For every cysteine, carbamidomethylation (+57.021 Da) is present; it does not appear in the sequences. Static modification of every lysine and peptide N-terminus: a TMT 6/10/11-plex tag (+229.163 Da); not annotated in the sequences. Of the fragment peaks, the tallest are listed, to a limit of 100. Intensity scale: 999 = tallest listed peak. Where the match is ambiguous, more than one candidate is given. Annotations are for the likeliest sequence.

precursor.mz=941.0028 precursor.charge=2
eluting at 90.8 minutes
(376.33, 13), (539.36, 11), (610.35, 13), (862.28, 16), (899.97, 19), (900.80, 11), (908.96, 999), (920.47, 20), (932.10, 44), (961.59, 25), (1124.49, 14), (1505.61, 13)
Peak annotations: y1 = 376.33, y2 = 539.36, y3 = 610.35, y5 = 920.47, b7 = 961.59, b8 = 1124.49, b11 = 1505.61, p-H2O 2+ = 932.10
Putative peptide: GVNSFQVYM[+15.9949]AYK
How sure: 0.90
Theoretical neutral mass: 1879.9908 Da; Precursor error: +0.1 ppm; Intensity explained: 13%; Bond coverage: 5 of 11; Protein: Dihydropyrimidinase-related protein 1 (Crmp1, P97427); Position in protein: 160-171; Taxon: Mus musculus; Neutral mass: 1879.991 Da; Residues the ladder does not order: G1-V7

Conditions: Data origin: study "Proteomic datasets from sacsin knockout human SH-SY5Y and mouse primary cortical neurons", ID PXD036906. Species sampled: Mus musculus. Digest: trypsin. MS/MS fragmentation: CID. Fragment masses are of low resolution, good to about 0.5 m/z.